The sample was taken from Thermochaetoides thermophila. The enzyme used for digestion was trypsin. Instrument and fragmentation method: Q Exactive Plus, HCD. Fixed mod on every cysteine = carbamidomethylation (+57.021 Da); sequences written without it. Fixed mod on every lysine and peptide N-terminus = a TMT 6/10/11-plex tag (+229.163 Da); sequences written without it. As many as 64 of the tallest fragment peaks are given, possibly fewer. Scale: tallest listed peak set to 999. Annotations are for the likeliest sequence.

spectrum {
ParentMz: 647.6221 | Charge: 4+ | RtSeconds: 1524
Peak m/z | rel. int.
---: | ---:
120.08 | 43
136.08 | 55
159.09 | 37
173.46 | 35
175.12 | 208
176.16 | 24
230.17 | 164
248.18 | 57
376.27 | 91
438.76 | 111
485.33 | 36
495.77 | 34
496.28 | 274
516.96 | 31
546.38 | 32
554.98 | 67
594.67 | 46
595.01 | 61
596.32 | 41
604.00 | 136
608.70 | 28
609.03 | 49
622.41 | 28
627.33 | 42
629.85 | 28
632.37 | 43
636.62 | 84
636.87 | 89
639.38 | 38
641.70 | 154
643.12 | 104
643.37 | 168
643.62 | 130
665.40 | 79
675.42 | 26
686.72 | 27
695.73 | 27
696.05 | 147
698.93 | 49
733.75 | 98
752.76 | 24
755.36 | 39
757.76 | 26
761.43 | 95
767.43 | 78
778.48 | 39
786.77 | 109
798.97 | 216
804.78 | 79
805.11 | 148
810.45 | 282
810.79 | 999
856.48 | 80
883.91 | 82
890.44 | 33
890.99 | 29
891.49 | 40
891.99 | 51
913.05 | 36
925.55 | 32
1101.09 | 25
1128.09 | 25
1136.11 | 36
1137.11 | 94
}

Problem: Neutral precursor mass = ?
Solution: It comes to 2586.459 Da, via (m/z − 1.00728) × 4.

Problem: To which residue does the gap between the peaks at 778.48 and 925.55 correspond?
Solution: Observed difference: 147.07. Matching residue: phenylalanine (F). Residue mass: 147.07.

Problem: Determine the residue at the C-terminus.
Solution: Arginine (R).

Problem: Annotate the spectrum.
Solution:
- 175.12: y1+ +R
- 665.40: y5+
- 778.48: y6+ +I
- 925.55: y7+ +F
- 698.93: y9++ +KN
- 798.97: y11++ +AE
- 856.48: y12++ +D
- 757.76: y15+++ +SKD
- 438.76: b4++
- 496.28: b5++ +D
- 596.32: b7++ +AE
- 516.96: b8+++ +K
- 554.98: b9+++ +N
- 604.00: b10+++ +F
- 641.70: b11+++ +I
- 696.05: b12+++ +Y
- 733.75: b13+++ +L
- 767.43: b14+++ +T
- 643.12: prec-H2O++++
- 643.37: prec-NH3++++
- 120.08: F immonium
- 136.08: Y immonium
- 230.17: whole tag
- 643.62: prec-NH3++++ M+1

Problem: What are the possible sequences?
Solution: SSKDDAEKNFIYLTIR
Match confidence: 99%